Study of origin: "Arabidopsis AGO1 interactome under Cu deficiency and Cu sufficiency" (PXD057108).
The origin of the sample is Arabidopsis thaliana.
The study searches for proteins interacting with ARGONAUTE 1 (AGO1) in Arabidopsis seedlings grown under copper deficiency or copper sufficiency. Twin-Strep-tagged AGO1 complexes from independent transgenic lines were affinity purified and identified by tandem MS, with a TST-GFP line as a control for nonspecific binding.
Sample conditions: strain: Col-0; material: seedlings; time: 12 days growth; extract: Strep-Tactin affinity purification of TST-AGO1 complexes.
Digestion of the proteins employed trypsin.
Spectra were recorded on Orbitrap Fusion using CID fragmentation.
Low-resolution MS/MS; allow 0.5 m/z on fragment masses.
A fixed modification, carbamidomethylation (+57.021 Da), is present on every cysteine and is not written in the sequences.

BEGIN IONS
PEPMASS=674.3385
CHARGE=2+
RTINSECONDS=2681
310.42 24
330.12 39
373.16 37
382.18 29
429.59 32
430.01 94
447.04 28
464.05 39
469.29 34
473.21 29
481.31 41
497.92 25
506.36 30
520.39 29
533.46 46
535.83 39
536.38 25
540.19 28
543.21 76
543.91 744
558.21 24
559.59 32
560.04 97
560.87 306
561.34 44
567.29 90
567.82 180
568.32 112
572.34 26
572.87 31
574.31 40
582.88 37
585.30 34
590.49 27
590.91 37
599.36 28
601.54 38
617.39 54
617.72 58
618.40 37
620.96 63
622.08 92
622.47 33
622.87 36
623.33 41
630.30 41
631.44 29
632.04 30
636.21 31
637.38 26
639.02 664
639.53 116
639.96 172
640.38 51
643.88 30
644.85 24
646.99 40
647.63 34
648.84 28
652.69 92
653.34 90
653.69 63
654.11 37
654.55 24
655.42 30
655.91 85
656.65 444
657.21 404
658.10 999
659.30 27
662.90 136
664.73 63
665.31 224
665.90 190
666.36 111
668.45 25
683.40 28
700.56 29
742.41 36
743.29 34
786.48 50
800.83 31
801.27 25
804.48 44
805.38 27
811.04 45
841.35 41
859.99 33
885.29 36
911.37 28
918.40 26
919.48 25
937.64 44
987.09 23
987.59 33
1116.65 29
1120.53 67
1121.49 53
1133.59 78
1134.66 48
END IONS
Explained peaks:
560.87 y10²⁺
430.01 b4
658.10 y6-NH3
655.91 b6-NH3
543.91 b5 or y5
665.31 parent-H2O²⁺
665.90 parent-NH3²⁺
Rank 1: NITTNEMANALR
Match probability: 0.80
Not ruled out: something else - 0.20